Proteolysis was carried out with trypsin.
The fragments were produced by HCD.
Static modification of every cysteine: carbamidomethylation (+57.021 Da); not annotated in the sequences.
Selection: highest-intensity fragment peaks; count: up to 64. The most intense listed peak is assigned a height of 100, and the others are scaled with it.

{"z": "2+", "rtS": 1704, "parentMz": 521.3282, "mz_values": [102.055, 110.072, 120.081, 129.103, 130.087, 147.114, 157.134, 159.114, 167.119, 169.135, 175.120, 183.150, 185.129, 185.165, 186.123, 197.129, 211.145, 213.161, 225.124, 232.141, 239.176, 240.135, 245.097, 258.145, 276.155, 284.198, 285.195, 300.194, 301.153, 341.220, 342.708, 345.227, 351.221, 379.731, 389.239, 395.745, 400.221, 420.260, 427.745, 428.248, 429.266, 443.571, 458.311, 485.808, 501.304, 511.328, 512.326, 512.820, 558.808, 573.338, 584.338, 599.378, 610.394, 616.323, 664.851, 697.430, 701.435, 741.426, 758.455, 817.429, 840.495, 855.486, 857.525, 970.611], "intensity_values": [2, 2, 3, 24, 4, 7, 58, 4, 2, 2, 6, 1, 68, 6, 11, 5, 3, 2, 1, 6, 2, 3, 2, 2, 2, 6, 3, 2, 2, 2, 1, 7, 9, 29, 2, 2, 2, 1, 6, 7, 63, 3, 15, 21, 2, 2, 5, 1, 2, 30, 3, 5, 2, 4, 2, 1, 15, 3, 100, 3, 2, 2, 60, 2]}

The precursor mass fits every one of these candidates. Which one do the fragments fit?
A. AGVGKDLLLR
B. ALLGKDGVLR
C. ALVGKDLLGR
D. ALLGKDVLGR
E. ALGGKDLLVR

Selected: C, ALVGKDLLGR.

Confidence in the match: 99%
Explained peaks: 157.134 a2 | 167.119 b2-H2O | 175.120 y1 | 185.129 b2 | 185.165 int LV-CO | 186.123 int GK | 213.161 int LV | 232.141 y2 | 284.198 b3 | 285.195 int VGK | 301.153 int GKD | 341.220 b4 | 342.708 y6-NH3++ | 345.227 y3 | 351.221 y6++ | 379.731 y7++ | 400.221 int VGKD | 420.260 y8-H2O++ | 429.266 y8++ | 458.311 y4 | 485.808 y9++ | 512.326 prec-H2O++ | 573.338 y5 | 584.338 b6 | 697.430 b7 | 701.435 y6 | 741.426 y7-NH3 | 758.455 y7 | 840.495 y8-NH3 | 857.525 y8 | 970.611 y9